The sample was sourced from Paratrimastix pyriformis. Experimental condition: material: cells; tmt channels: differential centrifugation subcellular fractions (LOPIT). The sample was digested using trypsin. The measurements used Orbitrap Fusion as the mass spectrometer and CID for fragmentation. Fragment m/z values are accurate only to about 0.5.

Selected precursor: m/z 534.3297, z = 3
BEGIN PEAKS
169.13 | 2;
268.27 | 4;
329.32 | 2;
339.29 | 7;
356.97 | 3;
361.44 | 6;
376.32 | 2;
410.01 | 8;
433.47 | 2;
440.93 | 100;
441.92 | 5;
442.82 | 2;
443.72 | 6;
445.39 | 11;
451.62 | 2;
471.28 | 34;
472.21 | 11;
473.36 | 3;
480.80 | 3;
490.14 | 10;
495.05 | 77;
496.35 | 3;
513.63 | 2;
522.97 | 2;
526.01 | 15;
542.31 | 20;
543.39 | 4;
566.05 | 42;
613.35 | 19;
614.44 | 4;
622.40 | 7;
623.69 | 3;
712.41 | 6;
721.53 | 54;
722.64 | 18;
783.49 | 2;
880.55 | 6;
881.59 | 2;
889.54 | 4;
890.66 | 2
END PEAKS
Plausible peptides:
- (tmt)-PVPVVPAVAAPAQR (confident)
Molecular formula: C71[13C]4H126N19[15N]O18
Error: +0.6 ppm
Explained intensity: 83%
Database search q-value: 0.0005
Organism: Paratrimastix pyriformis
Stretches of unproven order: P1-V4, P11-R14
Matched peaks: 440.93 = y9^2+ | 495.05 = b8^2+ | 721.53 = b5 | 566.05 = b10^2+ | 471.28 = y4 | 542.31 = y5 | 613.35 = y6 | 722.64 = b5 M+1 | 445.39 = b7^2+ | 472.21 = y4 M+1 | 490.14 = y10^2+ | 622.40 = b4 | 880.55 = y9 | 712.41 = y7 | 889.54 = b7 | 543.39 = y5 M+1 | 881.59 = y9 M+1 | 890.66 = b7 M+1 | 783.49 = y8